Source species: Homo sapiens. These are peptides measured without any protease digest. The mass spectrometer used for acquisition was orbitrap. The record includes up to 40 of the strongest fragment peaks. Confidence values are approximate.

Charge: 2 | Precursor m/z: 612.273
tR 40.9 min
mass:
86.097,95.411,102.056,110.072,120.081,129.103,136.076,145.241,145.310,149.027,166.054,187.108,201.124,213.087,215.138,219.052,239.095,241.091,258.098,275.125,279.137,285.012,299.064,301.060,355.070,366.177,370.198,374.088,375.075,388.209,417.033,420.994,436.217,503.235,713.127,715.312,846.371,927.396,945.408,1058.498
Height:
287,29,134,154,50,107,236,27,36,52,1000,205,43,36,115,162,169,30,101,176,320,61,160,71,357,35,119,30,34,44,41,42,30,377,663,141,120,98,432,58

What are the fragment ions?
166.054 (y1) | 279.137 (y2) | 275.125 (b2) | 388.209 (b3) | 503.235 (b4) | 715.312 (b6) | 945.408 (b8) | 1058.498 (b9) | 215.138 (y2-CH4SO) | 370.198 (b3-H2O) | 927.396 (b8-H2O) | 213.087 (int DP) | 366.177 (int HLD) | 86.097 (immonium L/I) | 102.056 (immonium E) | 110.072 (immonium H)

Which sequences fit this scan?
HHLDPDTELM(+15.99)
How sure: almost certain
Could also be: nothing close